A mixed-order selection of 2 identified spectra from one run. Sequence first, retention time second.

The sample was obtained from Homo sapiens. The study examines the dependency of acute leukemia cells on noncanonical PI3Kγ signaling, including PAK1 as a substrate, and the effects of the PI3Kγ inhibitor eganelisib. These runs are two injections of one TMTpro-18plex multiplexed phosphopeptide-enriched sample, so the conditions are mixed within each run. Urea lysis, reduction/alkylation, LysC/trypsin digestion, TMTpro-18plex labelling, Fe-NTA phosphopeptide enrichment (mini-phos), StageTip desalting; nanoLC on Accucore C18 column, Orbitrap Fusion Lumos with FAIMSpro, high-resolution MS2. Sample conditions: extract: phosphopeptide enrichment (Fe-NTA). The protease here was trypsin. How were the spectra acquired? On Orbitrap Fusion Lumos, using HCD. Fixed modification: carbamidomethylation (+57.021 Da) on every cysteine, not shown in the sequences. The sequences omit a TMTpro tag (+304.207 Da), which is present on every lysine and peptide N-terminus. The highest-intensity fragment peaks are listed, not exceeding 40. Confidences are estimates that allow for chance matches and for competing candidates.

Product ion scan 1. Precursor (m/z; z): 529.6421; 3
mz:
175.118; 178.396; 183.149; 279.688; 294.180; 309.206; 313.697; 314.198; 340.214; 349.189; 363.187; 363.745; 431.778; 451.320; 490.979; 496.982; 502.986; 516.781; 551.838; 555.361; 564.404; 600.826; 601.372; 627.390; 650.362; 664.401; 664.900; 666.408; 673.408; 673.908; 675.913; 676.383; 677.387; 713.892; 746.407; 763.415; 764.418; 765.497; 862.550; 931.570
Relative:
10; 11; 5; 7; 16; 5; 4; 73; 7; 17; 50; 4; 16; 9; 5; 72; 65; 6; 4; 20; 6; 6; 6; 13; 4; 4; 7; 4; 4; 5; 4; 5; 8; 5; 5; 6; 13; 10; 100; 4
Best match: PRS[Phospho]PPLPAVIR
P(correct): 99%
Explained peaks:
y1	175.118
b2^2	279.688
b3-H3PO4^2	314.198
b3^2	363.187
y8^2	431.778
prec-H3PO4^3	496.982
b6^2	516.781
b8-H3PO4^2	551.838
y5	555.361
b8^2	600.826
b9-H3PO4^2	601.372
b3-H3PO4	627.390
b9^2	650.362
y7	765.497
y8	862.550
y9-H3PO4	931.570
tR = 56.5 min

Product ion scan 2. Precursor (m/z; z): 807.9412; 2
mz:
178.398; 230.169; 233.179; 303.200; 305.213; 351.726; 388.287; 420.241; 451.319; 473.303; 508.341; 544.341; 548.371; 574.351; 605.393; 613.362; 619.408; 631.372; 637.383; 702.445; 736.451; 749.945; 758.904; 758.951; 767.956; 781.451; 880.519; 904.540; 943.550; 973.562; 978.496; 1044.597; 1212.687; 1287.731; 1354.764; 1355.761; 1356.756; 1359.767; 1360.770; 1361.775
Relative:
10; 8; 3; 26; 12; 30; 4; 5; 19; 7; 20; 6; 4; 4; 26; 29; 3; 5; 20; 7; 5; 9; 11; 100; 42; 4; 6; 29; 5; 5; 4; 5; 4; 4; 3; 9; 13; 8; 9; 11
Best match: PAAS[Phospho]PAVGEK
P(correct): 98%
Explained peaks:
cleaved tag	305.213
y1	451.319
b2	473.303
b3	544.341
b4-H3PO4	613.362
y3	637.383
y4	736.451
prec-H3PO4^2	758.951
b6-H3PO4	781.451
b7-H3PO4	880.519
y6	904.540
y7-H3PO4	973.562
b7	978.496
y8-H3PO4	1044.597
tR = 27.0 min